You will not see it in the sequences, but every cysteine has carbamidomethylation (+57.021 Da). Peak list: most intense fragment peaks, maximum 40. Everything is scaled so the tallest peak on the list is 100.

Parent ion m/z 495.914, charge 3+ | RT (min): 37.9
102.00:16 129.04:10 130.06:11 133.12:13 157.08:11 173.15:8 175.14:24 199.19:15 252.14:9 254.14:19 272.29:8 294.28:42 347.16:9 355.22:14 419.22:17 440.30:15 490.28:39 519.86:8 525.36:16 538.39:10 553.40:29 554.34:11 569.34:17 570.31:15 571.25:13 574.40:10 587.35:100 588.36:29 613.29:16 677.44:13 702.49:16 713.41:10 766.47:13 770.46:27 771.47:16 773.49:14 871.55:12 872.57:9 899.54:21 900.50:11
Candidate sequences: {"RPWLCGEPSVER": "very strong, 99%"}
Intensity explained: 62%; Taxon: Toxoplasma gondii; Order taken from the database: R1-P2, S9-E11
Assignments: 175.14 y1, 254.14 b2, 294.28 y5^2, 440.30 b3, 490.28 y4, 525.36 a4, 553.40 b4, 554.34 b4+i, 569.34 y5-H2O, 587.35 y5, 588.36 y5+i, 713.41 b5, 770.46 b6, 771.47 b6+i, 773.49 y7, 899.54 b7, 900.50 b7+i

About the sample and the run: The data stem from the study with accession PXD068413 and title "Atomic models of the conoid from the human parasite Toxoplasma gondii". Organism: Toxoplasma gondii. enzyme=trypsin. The instrument was Orbitrap Eclipse. Fragment m/z values are accurate only to about 0.5.